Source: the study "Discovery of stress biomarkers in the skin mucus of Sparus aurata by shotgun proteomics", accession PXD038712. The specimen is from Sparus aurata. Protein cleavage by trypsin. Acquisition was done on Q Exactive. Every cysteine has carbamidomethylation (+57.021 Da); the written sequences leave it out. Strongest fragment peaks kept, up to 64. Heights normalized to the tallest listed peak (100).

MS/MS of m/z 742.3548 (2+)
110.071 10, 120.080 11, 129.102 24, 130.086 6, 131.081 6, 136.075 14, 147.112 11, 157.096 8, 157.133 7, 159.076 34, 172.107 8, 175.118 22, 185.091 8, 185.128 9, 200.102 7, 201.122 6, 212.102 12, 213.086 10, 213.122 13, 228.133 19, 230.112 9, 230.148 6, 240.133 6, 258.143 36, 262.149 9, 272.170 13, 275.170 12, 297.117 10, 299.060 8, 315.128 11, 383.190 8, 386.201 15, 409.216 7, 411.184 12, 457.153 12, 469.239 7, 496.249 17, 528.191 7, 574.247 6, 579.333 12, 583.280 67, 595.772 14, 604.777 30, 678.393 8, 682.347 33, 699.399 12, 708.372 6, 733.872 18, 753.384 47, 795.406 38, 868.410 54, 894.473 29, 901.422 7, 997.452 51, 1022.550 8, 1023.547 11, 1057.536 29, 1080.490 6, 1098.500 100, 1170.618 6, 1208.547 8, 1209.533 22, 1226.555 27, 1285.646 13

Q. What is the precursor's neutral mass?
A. Mass (neutral) 1482.695 Da, computed as (m/z − 1.00728) × 2.

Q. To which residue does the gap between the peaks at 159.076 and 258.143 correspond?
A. The difference is 99.067, which corresponds to valine (V), residue mass 99.068.

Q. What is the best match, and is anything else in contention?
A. TGVQTEDAVSSFSR
How sure: 99%

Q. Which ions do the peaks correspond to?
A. 120.080 immonium F, 129.102 int(GV-CO), 131.081 a2, 157.096 int(GV), 159.076 b2, 175.118 y1, 212.102 int(QT-H2O), 228.133 int(VQ), 230.112 int(QT), 230.148 a3, 240.133 b3-H2O, 258.143 b3, 262.149 y2, 386.201 b4, 409.216 y3, 469.239 b5-H2O, 496.249 y4, 583.280 y5, 604.777 y11-H2O++, 682.347 y6, 753.384 y7, 868.410 y8, 901.422 b9, 997.452 y9, 1080.490 y10-H2O, 1098.500 y10, 1208.547 y11-H2O, 1209.533 y11-NH3, 1226.555 y11

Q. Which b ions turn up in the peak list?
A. b2, b3, b4 and b9.

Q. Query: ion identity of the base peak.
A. Ion: y10. m/z: 1098.500. Corresponds to the last 10 residues (TEDAVSSFSR), charge 1+.